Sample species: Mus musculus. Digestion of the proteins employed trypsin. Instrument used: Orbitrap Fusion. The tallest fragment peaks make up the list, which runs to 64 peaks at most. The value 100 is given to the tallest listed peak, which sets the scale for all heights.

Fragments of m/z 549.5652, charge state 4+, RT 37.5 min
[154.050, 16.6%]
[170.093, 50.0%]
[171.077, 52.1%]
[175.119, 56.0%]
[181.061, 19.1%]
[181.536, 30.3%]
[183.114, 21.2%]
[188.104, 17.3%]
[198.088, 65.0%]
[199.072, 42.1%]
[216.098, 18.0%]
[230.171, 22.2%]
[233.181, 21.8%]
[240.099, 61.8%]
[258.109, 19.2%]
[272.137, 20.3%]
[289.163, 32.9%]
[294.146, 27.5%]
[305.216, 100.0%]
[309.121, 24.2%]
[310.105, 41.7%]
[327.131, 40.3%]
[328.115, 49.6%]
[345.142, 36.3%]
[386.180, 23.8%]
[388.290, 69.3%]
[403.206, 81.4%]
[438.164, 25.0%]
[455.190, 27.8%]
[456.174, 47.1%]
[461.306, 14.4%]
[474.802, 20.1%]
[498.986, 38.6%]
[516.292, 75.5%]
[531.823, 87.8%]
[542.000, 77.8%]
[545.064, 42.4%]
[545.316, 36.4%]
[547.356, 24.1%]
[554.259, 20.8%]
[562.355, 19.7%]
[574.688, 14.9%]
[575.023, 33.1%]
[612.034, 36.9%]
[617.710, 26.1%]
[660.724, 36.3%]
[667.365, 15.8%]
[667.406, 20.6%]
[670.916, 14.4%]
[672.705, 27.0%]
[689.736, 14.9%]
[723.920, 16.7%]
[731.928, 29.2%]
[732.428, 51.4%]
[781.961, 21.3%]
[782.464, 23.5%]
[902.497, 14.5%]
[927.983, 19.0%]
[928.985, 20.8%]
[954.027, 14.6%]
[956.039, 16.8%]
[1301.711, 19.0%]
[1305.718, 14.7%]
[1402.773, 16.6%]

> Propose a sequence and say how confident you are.
QSEQVEK(+304.21)NK(+304.21)INNR
Chance of being right: 0.99
Other possibilities: none found

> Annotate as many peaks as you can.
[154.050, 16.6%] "unknown"
[170.093, 50.0%] "unknown"
[171.077, 52.1%] "unknown"
[175.119, 56.0%] "y1"
[181.061, 19.1%] "unknown"
[181.536, 30.3%] "unknown"
[183.114, 21.2%] "unknown"
[188.104, 17.3%] "a2"
[198.088, 65.0%] "b2-H2O"
[199.072, 42.1%] "b2-NH3"
[216.098, 18.0%] "b2"
[230.171, 22.2%] "unknown"
[233.181, 21.8%] "unknown"
[240.099, 61.8%] "EQ-H2O internal"
[258.109, 19.2%] "EQ internal"
[272.137, 20.3%] "y2-NH3"
[289.163, 32.9%] "y2"
[294.146, 27.5%] "unknown"
[305.216, 100.0%] "cleaved tag"
[309.121, 24.2%] "unknown"
[310.105, 41.7%] "unknown"
[327.131, 40.3%] "b3-H2O"
[328.115, 49.6%] "b3-NH3"
[345.142, 36.3%] "b3"
[386.180, 23.8%] "y3-NH3"
[388.290, 69.3%] "unknown"
[403.206, 81.4%] "y3"
[438.164, 25.0%] "unknown"
[455.190, 27.8%] "b4-H2O"
[456.174, 47.1%] "b4-NH3"
[461.306, 14.4%] "unknown"
[474.802, 20.1%] "y5²⁺"
[498.986, 38.6%] "y7³⁺"
[516.292, 75.5%] "y4"
[531.823, 87.8%] "y6²⁺"
[542.000, 77.8%] "y8³⁺"
[545.064, 42.4%] "prec-H2O⁴⁺"
[545.316, 36.4%] "prec-NH3⁴⁺"
[547.356, 24.1%] "K(+304.21)N internal"
[554.259, 20.8%] "b5-H2O"
[562.355, 19.7%] "EK(+304.21) internal"
[574.688, 14.9%] "unknown"
[575.023, 33.1%] "y9³⁺"
[612.034, 36.9%] "unknown"
[617.710, 26.1%] "y10³⁺"
[660.724, 36.3%] "y11³⁺"
[667.365, 15.8%] "unknown"
[667.406, 20.6%] "unknown"
[670.916, 14.4%] "unknown"
[672.705, 27.0%] "unknown"
[689.736, 14.9%] "y12³⁺"
[723.920, 16.7%] "unknown"
[731.928, 29.2%] "unknown"
[732.428, 51.4%] "unknown"
[781.961, 21.3%] "unknown"
[782.464, 23.5%] "unknown"
[902.497, 14.5%] "unknown"
[927.983, 19.0%] "unknown"
[928.985, 20.8%] "unknown"
[954.027, 14.6%] "unknown"
[956.039, 16.8%] "unknown"
[1301.711, 19.0%] "unknown"
[1305.718, 14.7%] "unknown"
[1402.773, 16.6%] "unknown"

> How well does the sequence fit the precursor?
m/z (calc) = 549.5652; error = +0.1 ppm.